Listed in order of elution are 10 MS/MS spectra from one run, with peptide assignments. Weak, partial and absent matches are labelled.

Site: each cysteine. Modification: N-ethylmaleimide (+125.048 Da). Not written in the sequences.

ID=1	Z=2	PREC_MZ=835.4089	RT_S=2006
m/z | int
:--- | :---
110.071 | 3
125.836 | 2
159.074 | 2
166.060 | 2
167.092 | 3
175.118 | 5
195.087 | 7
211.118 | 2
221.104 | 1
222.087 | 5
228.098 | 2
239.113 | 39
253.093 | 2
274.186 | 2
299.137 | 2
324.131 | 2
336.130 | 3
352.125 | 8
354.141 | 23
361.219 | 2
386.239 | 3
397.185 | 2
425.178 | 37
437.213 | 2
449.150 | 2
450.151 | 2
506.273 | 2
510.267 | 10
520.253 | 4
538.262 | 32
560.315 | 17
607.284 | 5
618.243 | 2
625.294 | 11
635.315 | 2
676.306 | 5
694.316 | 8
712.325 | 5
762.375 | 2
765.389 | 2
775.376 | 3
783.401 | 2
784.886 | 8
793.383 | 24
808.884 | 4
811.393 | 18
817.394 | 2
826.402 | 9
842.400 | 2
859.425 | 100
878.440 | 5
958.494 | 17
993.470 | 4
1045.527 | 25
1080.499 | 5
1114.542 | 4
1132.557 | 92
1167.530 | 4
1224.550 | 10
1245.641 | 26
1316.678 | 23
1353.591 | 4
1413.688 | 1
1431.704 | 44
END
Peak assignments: 859.425: y8+, 1132.557: y11+, 1431.704: y14+, 239.113: b2+, 425.178: b4+, 538.262: b5+, 1245.641: y12+, 1045.527: y10+, 793.383: b8-H2O+, 354.141: b3+, 1316.678: y13+, 811.393: b8+, 560.315: y5+, 958.494: y9+, 625.294: b6+, 510.267: a5+, 826.402: precursor-H2O++, 694.316: b7-H2O+, 784.886: y15++, 712.325: b7+, 175.118: y1+, 607.284: b6-H2O+, 520.253: b5-H2O+, 1114.542: y11-H2O+, 336.130: b3-H2O+, 110.071: immonium H, 762.375: y7+, 211.118: a2+, 842.400: y8-NH3+, 324.131: int. HDA, 253.093: int. HD, 783.401: a8+, 397.185: a4+, 274.186: y2+, 361.219: y3+, 437.213: int. HDAI, 1413.688: y14-H2O+, 221.104: b2-H2O+
Interpretation: THDAISSVPSDAQSVR
How sure: near certain, 99%
Mods: none | Theoretical neutral mass: 1668.8067 Da | Bond coverage: 13 of 15 | Measured neutral mass: 1668.803 Da

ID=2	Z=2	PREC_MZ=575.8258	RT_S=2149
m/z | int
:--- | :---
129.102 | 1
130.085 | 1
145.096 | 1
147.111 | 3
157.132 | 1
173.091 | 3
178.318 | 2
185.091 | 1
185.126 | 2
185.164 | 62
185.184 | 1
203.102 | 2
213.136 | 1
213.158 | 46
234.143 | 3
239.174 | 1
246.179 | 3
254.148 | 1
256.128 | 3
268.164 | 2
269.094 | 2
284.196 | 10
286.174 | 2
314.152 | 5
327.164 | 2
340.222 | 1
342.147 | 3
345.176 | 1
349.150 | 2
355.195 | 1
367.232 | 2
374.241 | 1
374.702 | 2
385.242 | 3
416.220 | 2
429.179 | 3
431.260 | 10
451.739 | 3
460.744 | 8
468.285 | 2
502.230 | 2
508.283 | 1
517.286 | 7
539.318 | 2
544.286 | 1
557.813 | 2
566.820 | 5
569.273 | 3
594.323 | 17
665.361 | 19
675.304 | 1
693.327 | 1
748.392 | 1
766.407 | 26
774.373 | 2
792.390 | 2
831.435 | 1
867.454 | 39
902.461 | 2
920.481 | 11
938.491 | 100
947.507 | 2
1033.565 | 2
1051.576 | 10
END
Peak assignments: 938.491: y9+, 185.164: a2+, 213.158: b2+, 867.454: y8+, 766.407: y7+, 665.361: y6+, 594.323: y5+, 920.481: y9-H2O+, 1051.576: y10+, 431.260: y4+, 284.196: b3+, 460.744: y9-H2O++, 517.286: y10-H2O++, 566.820: precursor-H2O++, 173.091: int. AT, 147.111: y1+, 385.242: b4+, 246.179: y2+, 367.232: b4-H2O+, 349.150: int. YGQ, 468.285: b5-H2O+, 268.164: int. LAT-H2O, 203.102: int. TT, 374.702: y7-H2O++, 185.126: int. LA, 539.318: b6-H2O+, 1033.565: y10-H2O+, 286.174: int. LAT, 185.091: int. TT-H2O, 129.102: y1-H2O+, 374.241: y3+, 157.132: int. LA-CO, 130.085: y1-NH3+, 748.392: y7-H2O+, 345.176: int. ATTA, 145.096: int. AT-CO
Interpretation: VLATTAYGQVK
How sure: near certain, 99%
Mods: none | Theoretical neutral mass: 1149.6394 Da | Bond coverage: 10 of 10 | Measured neutral mass: 1149.637 Da

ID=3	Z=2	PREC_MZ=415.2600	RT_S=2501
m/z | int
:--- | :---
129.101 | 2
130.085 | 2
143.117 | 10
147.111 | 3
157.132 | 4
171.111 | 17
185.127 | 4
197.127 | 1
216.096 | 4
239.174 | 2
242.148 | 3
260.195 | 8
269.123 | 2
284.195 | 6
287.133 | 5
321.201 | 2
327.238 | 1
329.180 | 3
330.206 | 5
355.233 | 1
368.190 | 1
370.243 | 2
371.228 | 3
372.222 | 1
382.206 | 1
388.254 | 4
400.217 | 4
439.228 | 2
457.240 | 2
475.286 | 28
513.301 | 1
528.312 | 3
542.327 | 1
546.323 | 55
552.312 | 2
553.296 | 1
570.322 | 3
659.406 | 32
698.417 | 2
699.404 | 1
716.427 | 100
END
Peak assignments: 716.427: y7+, 546.323: y5+, 659.406: y6+, 475.286: y4+, 171.111: b2+, 143.117: a2+, 260.195: y2+, 284.195: b3+, 287.133: int. ASQ, 330.206: y6++, 400.217: int. LASQ, 216.096: int. SQ, 157.132: int. LA-CO, 388.254: y3+, 185.127: int. LA, 147.111: y1+, 570.322: b6+, 242.148: int. QL, 329.180: int. SQL, 528.312: y5-H2O+, 371.228: y3-NH3+, 269.123: int. ASQ-H2O, 129.101: y1-H2O+, 321.201: y6-H2O++, 370.243: y3-H2O+, 552.312: b6-H2O+, 698.417: y7-H2O+, 130.085: y1-NH3+, 327.238: a4+, 542.327: a6+, 355.233: b4+, 553.296: b6-NH3+, 699.404: y7-NH3+
Interpretation: LGLASQLK
How sure: likely, 65%
Alternatives: IGLASQLK (long shot, 35%)
Measured neutral mass: 828.505 Da

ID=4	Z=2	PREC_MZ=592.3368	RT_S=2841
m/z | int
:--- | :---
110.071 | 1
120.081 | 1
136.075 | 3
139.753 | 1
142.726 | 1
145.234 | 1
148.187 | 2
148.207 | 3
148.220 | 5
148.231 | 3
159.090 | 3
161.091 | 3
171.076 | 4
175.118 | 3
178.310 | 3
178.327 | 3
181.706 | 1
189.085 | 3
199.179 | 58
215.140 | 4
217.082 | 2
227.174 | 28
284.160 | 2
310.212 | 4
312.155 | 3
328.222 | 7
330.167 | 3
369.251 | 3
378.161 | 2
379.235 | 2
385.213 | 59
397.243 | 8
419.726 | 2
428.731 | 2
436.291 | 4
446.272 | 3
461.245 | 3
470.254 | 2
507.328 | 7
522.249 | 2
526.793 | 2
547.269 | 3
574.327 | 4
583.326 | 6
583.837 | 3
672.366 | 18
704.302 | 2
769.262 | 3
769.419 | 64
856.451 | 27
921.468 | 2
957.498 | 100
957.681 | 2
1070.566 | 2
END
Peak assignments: 957.498: y9+, 769.419: y7+, 385.213: y7++, 199.179: a2+, 227.174: b2+, 856.451: y8+, 672.366: y6+, 397.243: b4-H2O+, 328.222: b3+, 583.326: precursor-H2O++, 310.212: b3-H2O+, 171.076: int. TS-H2O, 215.140: int. LT, 446.272: y4+, 189.085: int. TS, 175.118: y1+, 161.091: int. TS-CO, 526.793: y10-H2O++, 419.726: y8-H2O++, 428.731: y8++
Interpretation: LLTSPPEALSR
How sure: toss-up, 50%
Alternatives: LITSPPEALSR (toss-up, 50%)
Measured neutral mass: 1182.659 Da

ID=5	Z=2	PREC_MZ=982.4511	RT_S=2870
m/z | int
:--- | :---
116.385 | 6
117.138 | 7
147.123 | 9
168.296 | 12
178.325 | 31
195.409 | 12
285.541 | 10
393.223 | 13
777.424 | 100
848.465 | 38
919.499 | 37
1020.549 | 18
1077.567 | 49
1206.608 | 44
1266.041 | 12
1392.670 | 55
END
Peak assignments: 777.424: y7+, 1392.670: y14+, 1077.567: y11+, 1206.608: y12+, 848.465: y8+, 919.499: y9+, 1020.549: y10+, 393.223: y3+
Interpretation: AAEGGGEGEEGTAAPSSLAFR
How sure: very likely, 90%
Mods: none | Theoretical neutral mass: 1962.8919 Da | Bond coverage: 8 of 20 | Measured neutral mass: 1962.888 Da

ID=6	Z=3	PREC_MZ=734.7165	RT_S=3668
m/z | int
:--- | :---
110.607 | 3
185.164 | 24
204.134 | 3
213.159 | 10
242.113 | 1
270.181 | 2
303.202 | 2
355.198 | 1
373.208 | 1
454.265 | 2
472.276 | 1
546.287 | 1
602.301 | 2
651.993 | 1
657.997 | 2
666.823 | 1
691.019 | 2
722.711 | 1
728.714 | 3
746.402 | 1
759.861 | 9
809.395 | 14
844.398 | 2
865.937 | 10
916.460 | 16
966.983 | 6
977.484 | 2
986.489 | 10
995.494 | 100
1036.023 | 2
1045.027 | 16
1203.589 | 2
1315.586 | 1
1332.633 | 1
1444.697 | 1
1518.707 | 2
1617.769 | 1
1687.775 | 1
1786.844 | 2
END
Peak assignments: 995.494: y18++, 185.164: a2+, 1045.027: y19++, 916.460: y16++, 809.395: y14++, 865.937: y15++, 986.489: y18-H2O++, 213.159: b2+, 759.861: y13++, 966.983: y17++, 204.134: y2+, 728.714: precursor-H2O+++, 1518.707: y13+, 1036.023: y19-H2O++, 454.265: b5-H2O+, 303.202: y3+, 1203.589: y11+, 602.301: y11++, 844.398: y8-NH3+, 270.181: b3+, 1332.633: y12+, 472.276: b5+, 546.287: y5+, 666.823: y12++, 746.402: y7+, 373.208: int. GTTI, 1617.769: y14+
Interpretation: IVGTTIVWEGERDTVNEVGK
How sure: near certain, 99%
Mods: none | Theoretical neutral mass: 2201.1328 Da | Bond coverage: 13 of 19 | Measured neutral mass: 2201.128 Da

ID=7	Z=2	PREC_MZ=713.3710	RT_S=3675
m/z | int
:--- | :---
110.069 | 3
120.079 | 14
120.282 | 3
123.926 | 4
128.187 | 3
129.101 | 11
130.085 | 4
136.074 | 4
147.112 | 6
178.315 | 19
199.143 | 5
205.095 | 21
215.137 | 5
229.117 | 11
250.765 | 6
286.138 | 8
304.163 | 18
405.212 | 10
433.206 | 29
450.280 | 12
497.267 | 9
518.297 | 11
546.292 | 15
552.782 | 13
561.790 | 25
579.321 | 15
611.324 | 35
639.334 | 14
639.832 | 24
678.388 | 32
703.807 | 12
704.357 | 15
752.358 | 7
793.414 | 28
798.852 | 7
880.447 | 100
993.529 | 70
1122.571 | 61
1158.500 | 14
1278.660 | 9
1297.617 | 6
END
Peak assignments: 880.447: y7+, 993.529: y8+, 1122.571: y9+, 611.324: y10++, 678.388: y5+, 433.206: b4+, 793.414: y6+, 561.790: y9++, 639.832: y11++, 205.095: b2+, 304.163: b3+, 704.357: precursor-H2O++, 579.321: y4+, 546.292: b5+, 120.079: immonium F, 552.782: y9-H2O++, 450.280: y3+, 129.101: y1-H2O+, 229.117: int. VE, 518.297: a5+, 405.212: a4+, 497.267: y8++, 1278.660: y11+, 286.138: int. GVE, 147.112: y1+, 130.085: y1-NH3+
Interpretation: FGVELSDVEFRK
How sure: near certain, 99%
Mods: none | Theoretical neutral mass: 1424.7300 Da | Bond coverage: 10 of 11 | Measured neutral mass: 1424.727 Da

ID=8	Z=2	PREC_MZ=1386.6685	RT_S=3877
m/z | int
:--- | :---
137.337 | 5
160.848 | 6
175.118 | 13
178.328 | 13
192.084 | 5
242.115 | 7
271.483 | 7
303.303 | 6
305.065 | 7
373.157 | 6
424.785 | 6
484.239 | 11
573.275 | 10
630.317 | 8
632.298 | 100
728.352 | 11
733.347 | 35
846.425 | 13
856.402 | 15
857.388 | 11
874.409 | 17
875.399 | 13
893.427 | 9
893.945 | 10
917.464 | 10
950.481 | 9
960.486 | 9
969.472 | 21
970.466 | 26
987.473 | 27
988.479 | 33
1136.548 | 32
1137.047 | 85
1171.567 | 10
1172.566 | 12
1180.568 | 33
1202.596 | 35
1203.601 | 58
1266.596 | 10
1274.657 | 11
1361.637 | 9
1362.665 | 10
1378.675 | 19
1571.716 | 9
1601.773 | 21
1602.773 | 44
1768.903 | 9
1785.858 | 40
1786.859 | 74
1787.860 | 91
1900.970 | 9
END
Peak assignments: 632.298: y6+, 1787.860: y19+ iso2, 1786.859: y19+ iso1, 1785.858: y19+, 1202.596: y12+, 733.347: y7+, 988.479: b10+ iso1, 987.473: b10+, 969.472: b10-H2O+, 1601.773: y17+, 874.409: b9+, 846.425: y8+, 175.118: y1+, 1172.566: b12+ iso1, 484.239: b5-H2O+, 917.464: y9+, 1171.567: b12+, 893.427: y19++, 242.115: int. PSG
Interpretation: LEATSPSGMLPSPGSSAPSTALTPSSADR
How sure: very likely, 90%
Mods: none | Theoretical neutral mass: 2771.3284 Da | Bond coverage: 9 of 28 | Measured neutral mass: 2771.322 Da

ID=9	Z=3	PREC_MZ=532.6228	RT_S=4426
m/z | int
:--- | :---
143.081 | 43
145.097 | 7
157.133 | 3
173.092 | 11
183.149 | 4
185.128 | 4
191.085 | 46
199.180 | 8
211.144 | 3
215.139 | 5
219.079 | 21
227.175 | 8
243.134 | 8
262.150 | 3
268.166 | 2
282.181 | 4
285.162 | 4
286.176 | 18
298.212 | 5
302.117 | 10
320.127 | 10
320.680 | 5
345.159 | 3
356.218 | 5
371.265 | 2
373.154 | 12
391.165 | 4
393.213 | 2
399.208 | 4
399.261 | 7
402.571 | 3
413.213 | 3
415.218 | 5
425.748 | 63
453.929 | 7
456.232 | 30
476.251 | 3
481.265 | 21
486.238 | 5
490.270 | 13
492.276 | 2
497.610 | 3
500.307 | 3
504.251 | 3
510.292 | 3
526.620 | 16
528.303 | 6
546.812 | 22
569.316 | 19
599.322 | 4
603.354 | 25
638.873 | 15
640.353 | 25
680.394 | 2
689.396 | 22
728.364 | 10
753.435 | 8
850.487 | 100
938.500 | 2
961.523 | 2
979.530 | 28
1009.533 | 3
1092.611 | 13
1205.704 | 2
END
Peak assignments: 850.487: y8+, 425.748: y8++, 191.085: a2+, 456.232: y4+, 979.530: y9+, 640.353: y6+, 603.354: y11++, 689.396: y13++, 546.812: y10++, 481.265: y9-H2O++, 219.079: b2+, 569.316: y5+, 286.176: int. TAL, 526.620: precursor-H2O+++, 638.873: y12++, 490.270: y9++, 1092.611: y10+, 373.154: b4-H2O+, 173.092: int. TA, 302.117: b3-H2O+, 320.127: b3+, 728.364: b7-H2O+, 753.435: y7+, 227.175: int. LL, 243.134: int. LE, 199.180: int. LL-CO, 145.097: int. TA-CO, 399.261: int. TALL, 486.238: b5-H2O+, 320.680: y6++, 298.212: int. ALL, 215.139: int. LE-CO, 356.218: int. LLE, 391.165: b4+, 183.149: int. PL-CO, 185.128: int. AL, 282.181: int. PLA, 399.208: y3+, 599.322: b6-H2O+, 285.162: y5++, 157.133: int. AL-CO, 211.144: int. PL, 1009.533: b10-H2O+, 262.150: y2+, 504.251: b5+, 476.251: a5+, 938.500: b9-H2O+, 1205.704: y11+, 268.166: int. TAL-H2O, 961.523: y9-H2O+, 680.394: y13-H2O++
Interpretation: SMTALLEPLAIGHSR
How sure: near certain, 99%
Mods: none | Theoretical neutral mass: 1594.8501 Da | Bond coverage: 12 of 14 | Measured neutral mass: 1594.847 Da

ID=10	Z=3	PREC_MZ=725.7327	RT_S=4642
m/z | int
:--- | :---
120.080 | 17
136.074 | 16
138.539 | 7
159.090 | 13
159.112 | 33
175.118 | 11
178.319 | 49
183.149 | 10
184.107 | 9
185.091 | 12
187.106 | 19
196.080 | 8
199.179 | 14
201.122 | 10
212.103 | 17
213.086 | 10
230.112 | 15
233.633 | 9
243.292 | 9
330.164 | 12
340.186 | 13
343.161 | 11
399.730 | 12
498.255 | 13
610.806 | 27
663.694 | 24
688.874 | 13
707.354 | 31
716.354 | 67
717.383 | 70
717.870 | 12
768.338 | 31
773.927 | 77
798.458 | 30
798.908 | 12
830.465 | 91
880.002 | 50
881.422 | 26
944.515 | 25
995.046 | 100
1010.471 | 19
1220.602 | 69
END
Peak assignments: 995.046: y18++, 830.465: y15++, 773.927: y14++, 717.383: y13++, 880.002: y16++, 159.112: a2+, 798.458: y7+, 944.515: y17++, 187.106: b2+, 688.874: y12++, 498.255: b5-H2O+, 399.730: y7++, 185.091: int. DP-CO, 330.164: int. VTE, 175.118: y1+, 213.086: int. DP, 201.122: int. VT
Interpretation: SVTEVLIGVLNHDPAAEVRR
How sure: very likely, 90%
Mods: none | Theoretical neutral mass: 2174.1808 Da | Bond coverage: 9 of 19 | Measured neutral mass: 2174.176 Da

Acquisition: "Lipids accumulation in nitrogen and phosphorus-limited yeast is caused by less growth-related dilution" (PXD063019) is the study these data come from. Species listed for the study: Yarrowia lipolytica and Rhodotorula toruloides. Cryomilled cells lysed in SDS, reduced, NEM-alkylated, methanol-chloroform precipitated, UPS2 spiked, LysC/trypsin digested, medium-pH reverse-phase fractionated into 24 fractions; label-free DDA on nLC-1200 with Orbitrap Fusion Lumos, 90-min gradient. Proteolysis: trypsin. The technique used to fragment the peptides was HCD.